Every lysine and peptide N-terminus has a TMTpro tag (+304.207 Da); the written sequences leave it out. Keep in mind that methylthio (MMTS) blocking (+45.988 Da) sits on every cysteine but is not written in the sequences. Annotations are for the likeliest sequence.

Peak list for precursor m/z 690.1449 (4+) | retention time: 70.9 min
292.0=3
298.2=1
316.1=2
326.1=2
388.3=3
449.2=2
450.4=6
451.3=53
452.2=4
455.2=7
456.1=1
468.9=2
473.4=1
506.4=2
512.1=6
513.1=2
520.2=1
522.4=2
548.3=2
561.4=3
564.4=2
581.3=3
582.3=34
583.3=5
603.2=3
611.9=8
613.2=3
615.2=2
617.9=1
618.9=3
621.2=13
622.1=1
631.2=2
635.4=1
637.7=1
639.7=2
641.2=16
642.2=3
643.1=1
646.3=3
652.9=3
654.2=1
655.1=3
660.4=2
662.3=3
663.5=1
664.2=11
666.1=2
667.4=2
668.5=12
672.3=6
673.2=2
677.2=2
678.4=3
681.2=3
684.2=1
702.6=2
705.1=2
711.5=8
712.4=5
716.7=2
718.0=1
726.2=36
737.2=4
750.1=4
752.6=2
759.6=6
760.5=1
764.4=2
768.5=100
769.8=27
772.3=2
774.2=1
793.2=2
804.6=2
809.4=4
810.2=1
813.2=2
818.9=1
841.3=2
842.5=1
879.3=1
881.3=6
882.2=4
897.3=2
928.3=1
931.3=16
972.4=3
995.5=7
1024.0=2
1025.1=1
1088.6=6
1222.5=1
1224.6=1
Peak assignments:
- 451.3: y1
- 582.3: y2
- 711.5: y3
- 611.9: y8++
- 561.4: b5++
- 931.3: b12++
- 995.5: b13++
- 1088.6: b15++
- 564.4: y2-H2O
- 668.5: y9++ or b7++
- 768.5: y4 or b9++
- 452.2: y1 iso1
- 583.3: y2 iso1
Assignment: LKGDVDVSLPEVEGEMK - very high, 99%
PTMs: only the fixed ones
Chemical formula: C103[13C]21H208N22[15N]6O38S
Calculated monoisotopic mass: 2756.5452 Da
Mass error: +1.9 ppm
Matched intensity: 48%
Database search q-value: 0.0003
From protein: Neuroblast differentiation-associated protein AHNAK (AHNAK, Q09666)
Location: 1337-1353
Organism: Homo sapiens

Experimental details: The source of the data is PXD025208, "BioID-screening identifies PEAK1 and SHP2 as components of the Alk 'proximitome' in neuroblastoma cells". The origin of the sample is Homo sapiens. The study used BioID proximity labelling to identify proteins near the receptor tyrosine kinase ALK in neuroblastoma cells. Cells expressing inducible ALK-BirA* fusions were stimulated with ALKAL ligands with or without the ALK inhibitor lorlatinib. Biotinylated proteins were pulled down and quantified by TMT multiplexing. Recorded for this sample: strain: neuroblastoma cell line expressing inducible ALK-BirA*; material: cells; extract: streptavidin pull-down of biotinylated proteins. The protease used was trypsin. Data were collected with CID fragmentation on Orbitrap Fusion Lumos. Low-resolution MS/MS; allow 0.5 m/z on fragment masses.